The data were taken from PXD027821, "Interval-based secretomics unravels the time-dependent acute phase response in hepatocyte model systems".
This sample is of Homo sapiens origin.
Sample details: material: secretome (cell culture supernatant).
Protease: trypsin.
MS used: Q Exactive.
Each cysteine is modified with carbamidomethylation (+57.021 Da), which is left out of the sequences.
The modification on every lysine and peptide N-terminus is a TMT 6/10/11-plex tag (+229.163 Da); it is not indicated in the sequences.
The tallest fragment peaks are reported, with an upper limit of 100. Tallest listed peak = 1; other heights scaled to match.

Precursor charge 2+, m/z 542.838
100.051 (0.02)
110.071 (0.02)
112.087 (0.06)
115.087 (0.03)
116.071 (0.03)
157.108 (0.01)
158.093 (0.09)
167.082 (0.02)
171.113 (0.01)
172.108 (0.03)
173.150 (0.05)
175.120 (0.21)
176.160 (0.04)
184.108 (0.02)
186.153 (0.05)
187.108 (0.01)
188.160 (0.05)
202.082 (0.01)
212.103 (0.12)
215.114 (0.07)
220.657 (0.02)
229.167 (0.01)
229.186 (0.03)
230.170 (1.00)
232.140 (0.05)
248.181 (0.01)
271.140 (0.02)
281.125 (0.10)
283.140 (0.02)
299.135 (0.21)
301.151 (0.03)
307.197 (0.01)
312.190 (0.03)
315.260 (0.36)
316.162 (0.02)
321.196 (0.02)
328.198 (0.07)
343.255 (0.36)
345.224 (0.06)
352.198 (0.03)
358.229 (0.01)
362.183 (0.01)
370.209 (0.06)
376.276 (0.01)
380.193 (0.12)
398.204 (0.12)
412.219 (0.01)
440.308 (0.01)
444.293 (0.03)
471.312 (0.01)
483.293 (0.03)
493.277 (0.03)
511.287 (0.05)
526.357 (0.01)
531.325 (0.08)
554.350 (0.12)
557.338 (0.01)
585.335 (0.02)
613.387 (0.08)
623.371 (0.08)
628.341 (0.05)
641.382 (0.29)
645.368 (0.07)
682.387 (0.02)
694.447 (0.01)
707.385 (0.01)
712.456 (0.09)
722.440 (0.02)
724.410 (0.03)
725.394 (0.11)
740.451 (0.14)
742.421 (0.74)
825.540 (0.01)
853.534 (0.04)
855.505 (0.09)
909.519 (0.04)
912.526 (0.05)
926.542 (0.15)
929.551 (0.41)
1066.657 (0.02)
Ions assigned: 175.120 [y1] | 232.140 [y2] | 345.224 [y3] | 444.293 [y4] | 531.325 [y5] | 645.368 [y6] | 742.421 [y7] | 343.255 [b1] | 440.308 [b2] | 554.350 [b3] | 641.382 [b4] | 740.451 [b5] | 853.534 [b6] | 157.108 [y1-H2O] | 158.093 [y1-NH3] | 215.114 [y2-NH3] | 328.198 [y3-NH3] | 628.341 [y6-NH3] | 724.410 [y7-H2O] | 725.394 [y7-NH3] | 623.371 [b4-H2O] | 722.440 [b5-H2O] | 315.260 [a1] | 526.357 [a3] | 613.387 [a4] | 712.456 [a5] | 825.540 [a6] | 171.113 [internal LG] | 184.108 [internal PN-CO] | 187.108 [internal SV] | 202.082 [internal NS] | 212.103 [internal PN] | 281.125 [internal PNS-H2O] | 283.140 [internal NSV-H2O] | 299.135 [internal PNS] | 301.151 [internal NSV] | 398.204 [internal PNSV] | 511.287 [internal PNSVL] | 112.087 [imm(R-NH3)] | 230.170 [tag ion]
Best candidate: LPNSVLGR
Chance of being right: 99%
Explained intensity: 75% | Cleavages seen: 7 of 7 | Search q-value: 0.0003 | Protein: EH domain-containing protein 2 (EHD2, Q9NZN4) | Organism: Homo sapiens | Precursor neutral mass: 1083.661 Da | Order not fixed by the main ion series: none